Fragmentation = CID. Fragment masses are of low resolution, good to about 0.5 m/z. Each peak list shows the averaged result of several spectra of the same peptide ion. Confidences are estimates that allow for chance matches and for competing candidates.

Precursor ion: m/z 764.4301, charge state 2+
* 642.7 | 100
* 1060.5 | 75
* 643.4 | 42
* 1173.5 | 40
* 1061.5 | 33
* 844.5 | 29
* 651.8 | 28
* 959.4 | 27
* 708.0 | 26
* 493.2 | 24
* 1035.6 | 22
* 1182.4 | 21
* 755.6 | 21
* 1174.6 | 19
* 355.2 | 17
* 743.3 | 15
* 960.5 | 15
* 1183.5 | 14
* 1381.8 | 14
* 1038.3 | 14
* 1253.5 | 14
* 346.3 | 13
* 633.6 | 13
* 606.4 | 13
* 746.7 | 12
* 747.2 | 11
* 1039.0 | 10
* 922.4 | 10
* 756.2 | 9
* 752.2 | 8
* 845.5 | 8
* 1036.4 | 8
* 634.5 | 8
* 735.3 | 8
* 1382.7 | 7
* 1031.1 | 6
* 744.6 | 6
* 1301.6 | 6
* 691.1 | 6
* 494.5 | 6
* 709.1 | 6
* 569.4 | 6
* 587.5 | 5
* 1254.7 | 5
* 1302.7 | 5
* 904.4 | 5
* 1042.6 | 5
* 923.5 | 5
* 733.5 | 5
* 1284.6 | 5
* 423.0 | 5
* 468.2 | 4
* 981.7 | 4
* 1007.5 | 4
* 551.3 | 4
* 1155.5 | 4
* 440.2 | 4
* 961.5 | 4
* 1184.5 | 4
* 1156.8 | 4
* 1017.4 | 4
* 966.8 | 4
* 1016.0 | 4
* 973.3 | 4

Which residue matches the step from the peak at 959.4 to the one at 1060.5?
gap=101.1; residue=threonine (T); residue mass=101.0

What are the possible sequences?
ILQITDTHLFAQK
How sure: very strong, 99%

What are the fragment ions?
- y3, 346.3
- b3, 355.2
- a4, 440.2
- b4, 468.2
- y4, 493.2
- b5-H2O, 551.3
- b5, 569.4
- y10^2, 587.5
- y5, 606.4
- y11^2, 651.8
- y12^2, 708.0
- y6, 743.3
- prec-H2O^2, 755.6
- prec-NH3^2, 756.2
- y7, 844.5
- y7+i, 845.5
- b8-H2O, 904.4
- b8, 922.4
- b8+i, 923.5
- y8, 959.4
- y8+i, 960.5
- a9, 1007.5
- b9-H2O, 1017.4
- b9, 1035.6
- b9+i, 1036.4
- y9-H2O, 1042.6
- y9, 1060.5
- y9+i, 1061.5
- y10-H2O, 1155.5
- y10, 1173.5
- y10+i, 1174.6
- b10, 1182.4
- b10+i, 1183.5
- b11, 1253.5
- b11+i, 1254.7
- y11-NH3, 1284.6
- y11, 1301.6
- y11+i, 1302.7
- b12, 1381.8
- b12+i, 1382.7

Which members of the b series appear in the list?
b3, b4, b5, b8, b9, b10, b11 and b12.

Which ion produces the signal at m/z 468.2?
That peak, m/z 468.2, is b4: the first 4 residues (ILQI), charge 1+.

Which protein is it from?
3',5'-cyclic adenosine monophosphate phosphodiesterase CpdA (cpdA, P0AEW4), residues 17 to 29.